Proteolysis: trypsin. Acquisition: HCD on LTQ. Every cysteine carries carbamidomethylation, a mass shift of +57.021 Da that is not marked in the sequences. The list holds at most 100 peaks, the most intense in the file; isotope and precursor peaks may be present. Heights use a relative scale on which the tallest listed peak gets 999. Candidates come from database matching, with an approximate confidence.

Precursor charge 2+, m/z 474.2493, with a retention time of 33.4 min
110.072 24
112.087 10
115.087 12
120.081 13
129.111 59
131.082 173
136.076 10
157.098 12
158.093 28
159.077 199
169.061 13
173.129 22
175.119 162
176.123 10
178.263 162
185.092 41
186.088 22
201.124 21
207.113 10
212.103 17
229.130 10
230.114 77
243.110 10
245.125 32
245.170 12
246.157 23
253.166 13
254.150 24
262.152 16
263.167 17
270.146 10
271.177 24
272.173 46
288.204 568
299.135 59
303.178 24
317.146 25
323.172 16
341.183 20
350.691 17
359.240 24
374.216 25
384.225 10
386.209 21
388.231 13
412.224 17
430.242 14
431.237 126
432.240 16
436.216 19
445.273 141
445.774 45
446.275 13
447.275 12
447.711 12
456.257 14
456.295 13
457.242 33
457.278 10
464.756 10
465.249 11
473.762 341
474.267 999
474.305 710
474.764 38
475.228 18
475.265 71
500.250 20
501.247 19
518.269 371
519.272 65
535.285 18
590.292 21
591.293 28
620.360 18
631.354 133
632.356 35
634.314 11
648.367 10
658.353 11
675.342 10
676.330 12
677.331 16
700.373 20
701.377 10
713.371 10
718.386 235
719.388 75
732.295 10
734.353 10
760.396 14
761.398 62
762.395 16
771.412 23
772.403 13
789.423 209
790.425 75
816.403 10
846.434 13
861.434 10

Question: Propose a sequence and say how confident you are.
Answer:
* SAASLSGAGAR - 0.99

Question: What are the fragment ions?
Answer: 175.12 y1 +R, 246.16 y2 +A, 303.18 y3 +G, 374.22 y4 +A, 431.24 y5 +G, 518.27 y6 +S, 631.35 y7 +L, 718.39 y8 +S, 789.42 y9 +A, 159.08 b2 +SA, 230.11 b3 +A, 317.15 b4 +S, 158.09 y1-17, 229.13 y2-17, 501.25 y6-17, 700.37 y8-18, 350.69 y8-18(2+), 771.41 y9-18, 772.40 y9-17, 386.21 y9-18(2+), 212.10 b3-18, 299.14 b4-18, 412.22 b5-18, 131.08 a2, 465.25 p-18(2+), 173.13 SL-28 internal, 186.09 GAG internal, 201.12 SL internal, 112.09 imm(R-17), 176.12 y1 M+1, 432.24 y5 M+1, 519.27 y6 M+1, 632.36 y7 M+1, 701.38 y8-18 M+1, 719.39 y8 M+1, 790.43 y9 M+1

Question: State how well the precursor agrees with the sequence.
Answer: The calculated value is m/z 474.2489, and the resulting error is +0.9 ppm.

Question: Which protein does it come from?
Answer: Adenosylhomocysteinase (ahcY, Q2KE72), residues 264 to 274.

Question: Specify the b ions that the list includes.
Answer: b2, b3 and b4.

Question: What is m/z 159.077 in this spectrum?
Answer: The ion b2 accounts for m/z 159.077: the first 2 residues (SA), charge 1+.